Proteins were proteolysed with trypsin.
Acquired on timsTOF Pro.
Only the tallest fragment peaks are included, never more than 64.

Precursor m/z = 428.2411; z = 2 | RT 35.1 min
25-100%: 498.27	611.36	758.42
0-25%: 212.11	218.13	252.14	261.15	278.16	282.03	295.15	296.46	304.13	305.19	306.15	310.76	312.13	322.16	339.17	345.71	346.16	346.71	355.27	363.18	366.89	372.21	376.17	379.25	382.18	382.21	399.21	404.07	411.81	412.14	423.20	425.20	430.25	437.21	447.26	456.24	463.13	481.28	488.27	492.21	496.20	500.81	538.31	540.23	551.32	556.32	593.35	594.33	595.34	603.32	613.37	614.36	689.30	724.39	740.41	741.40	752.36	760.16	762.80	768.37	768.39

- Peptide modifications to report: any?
  The answer is no.

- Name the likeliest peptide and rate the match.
  PFIVSHR - 95%

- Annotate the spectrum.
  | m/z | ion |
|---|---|
| 399.21 | y3 +SHR |
| 498.27 | y4 +V |
| 611.36 | y5 +I |
| 758.42 | y6 +F |
| 295.15 | y2-NH3 |
| 382.18 | y3-NH3 |
| 593.35 | y5-H2O |
| 594.33 | y5-NH3 |
| 740.41 | y6-H2O |
| 741.40 | y6-NH3 |
| 447.26 | internal FIVS |

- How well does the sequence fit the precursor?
  Error -10.1 ppm vs. calculated m/z 428.2454.

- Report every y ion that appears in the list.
  y3, y4, y5 and y6.